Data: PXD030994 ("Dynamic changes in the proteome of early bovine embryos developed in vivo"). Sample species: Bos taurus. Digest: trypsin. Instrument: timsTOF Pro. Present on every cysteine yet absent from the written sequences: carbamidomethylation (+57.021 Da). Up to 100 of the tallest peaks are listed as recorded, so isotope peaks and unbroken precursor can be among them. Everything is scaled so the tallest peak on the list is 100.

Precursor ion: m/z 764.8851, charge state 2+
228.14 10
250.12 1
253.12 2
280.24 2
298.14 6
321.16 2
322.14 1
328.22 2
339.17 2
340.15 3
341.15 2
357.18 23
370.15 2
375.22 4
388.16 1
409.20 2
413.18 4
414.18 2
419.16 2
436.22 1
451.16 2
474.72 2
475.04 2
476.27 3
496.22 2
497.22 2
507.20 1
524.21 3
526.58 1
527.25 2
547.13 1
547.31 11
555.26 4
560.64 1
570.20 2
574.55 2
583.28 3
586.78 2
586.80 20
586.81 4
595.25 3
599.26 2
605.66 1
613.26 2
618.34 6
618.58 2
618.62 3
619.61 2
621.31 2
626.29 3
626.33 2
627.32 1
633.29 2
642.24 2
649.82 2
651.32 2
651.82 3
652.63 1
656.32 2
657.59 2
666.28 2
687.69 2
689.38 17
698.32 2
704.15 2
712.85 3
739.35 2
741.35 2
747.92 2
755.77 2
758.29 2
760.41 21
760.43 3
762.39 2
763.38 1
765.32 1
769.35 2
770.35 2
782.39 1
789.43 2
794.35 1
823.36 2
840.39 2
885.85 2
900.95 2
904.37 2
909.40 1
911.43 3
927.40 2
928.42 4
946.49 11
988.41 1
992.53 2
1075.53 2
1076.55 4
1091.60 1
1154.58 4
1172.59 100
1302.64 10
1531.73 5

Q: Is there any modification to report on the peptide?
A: None to report.

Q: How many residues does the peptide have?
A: The peptide is 14 residues long.

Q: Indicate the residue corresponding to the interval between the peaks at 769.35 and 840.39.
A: The gap amounts to 71.04; the matching residue is alanine (A) at residue mass 71.04.

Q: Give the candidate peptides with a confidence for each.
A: {"NLEPEWAAAATEVK": "99%"}

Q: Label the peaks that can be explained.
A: y3 (375.22), y4 (476.27), y5 (547.31), y6 (618.34), y7 (689.38), y8 (760.41), y9 (946.49), y10 (1075.53), y11 (1172.59), y11(2+) (586.80), y12(2+) (651.32), b2 (228.14), b3 (357.18), b5 (583.28), b6 (769.35), b7 (840.39), b8 (911.43), y11-18 (1154.58), b3-18 (339.17), b3-17 (340.15), b4-18 (436.22), b7-17 (823.36), a6 (741.35), PEW internal (413.18), PEWAA internal (555.26), PEWAAA internal (626.29), PEW internal iso1 (414.18)